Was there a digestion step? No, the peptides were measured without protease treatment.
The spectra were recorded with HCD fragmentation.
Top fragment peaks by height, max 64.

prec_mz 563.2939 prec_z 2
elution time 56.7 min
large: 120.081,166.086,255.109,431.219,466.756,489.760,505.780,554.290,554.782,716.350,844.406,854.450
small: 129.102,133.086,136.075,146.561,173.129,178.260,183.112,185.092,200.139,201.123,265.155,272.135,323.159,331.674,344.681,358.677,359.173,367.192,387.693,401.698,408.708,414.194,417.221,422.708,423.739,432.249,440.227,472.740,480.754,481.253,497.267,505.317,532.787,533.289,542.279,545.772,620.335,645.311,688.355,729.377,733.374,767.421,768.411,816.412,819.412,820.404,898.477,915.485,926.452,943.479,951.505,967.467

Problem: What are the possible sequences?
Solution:
1) DRSFRAQVF | confident, 99%

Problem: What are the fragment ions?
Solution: {"120.081": "F immonium", "166.086": "y1", "255.109": "b2-17", "265.155": "y2", "272.135": "b2", "323.159": "b5-17^2+", "331.674": "b5^2+", "358.677": "b6-17^2+", "367.192": "b6^2+", "422.708": "b7-17^2+", "431.219": "b7^2+", "480.754": "b8^2+", "481.253": "b8^2+ M+1", "497.267": "y8-17^2+", "505.780": "y8^2+", "554.290": "parent-18^2+", "554.782": "parent-17^2+", "645.311": "b5-17", "716.350": "b6-17", "733.374": "b6", "767.421": "y6", "844.406": "b7-17", "854.450": "y7", "943.479": "b8-17"}

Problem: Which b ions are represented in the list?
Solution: b2, b5, b6, b7 and b8.

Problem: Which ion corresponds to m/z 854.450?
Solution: It is y7 at m/z 854.450: the last 7 residues (SFRAQVF), charge 1+.